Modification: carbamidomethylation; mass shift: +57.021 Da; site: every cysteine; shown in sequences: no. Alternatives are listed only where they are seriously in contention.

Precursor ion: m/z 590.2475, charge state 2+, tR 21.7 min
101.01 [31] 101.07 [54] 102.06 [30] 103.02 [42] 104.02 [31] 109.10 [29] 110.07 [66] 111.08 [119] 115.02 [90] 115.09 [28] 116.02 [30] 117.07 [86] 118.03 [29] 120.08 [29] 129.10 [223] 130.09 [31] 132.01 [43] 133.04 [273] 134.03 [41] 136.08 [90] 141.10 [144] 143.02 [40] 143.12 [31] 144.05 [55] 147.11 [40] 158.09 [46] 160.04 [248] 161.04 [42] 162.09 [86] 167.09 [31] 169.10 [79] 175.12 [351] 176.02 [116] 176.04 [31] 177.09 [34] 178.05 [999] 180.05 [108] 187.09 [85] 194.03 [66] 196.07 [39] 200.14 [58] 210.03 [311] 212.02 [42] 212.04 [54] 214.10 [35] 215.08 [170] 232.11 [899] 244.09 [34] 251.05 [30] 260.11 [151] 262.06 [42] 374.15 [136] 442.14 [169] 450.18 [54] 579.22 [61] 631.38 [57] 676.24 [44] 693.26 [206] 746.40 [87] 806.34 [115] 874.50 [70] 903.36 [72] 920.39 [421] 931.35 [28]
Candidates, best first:
- CVNINECDR | near certain, 99%
Mods: only the fixed ones
Molecular formula: C44H74N16O18S2
Theoretical neutral mass: 1178.4808 Da
Precursor error: -0.3 ppm
Cleavages seen: 6 of 8
Order not fixed by the main ion series: C1-V2, C7-D8
Ion assignments: 232.11 -> a2+, 920.39 -> y7+, 175.12 -> y1+, 133.04 -> a1+, 693.26 -> y5+, 260.11 -> b2+, 374.15 -> b3+, 806.34 -> y6+, 903.36 -> y7-NH3+, 579.22 -> y4+, 450.18 -> y3+, 158.09 -> y1-NH3+, 676.24 -> y5-NH3+, 102.06 -> imm(E)

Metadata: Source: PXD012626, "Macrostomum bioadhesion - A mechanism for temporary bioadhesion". Organism of origin: Macrostomum lignano. The sample: strain: DV1; material: adhesive footprints. The peptides result from digestion with trypsin. MS/MS on Q Exactive, fragmentation by HCD.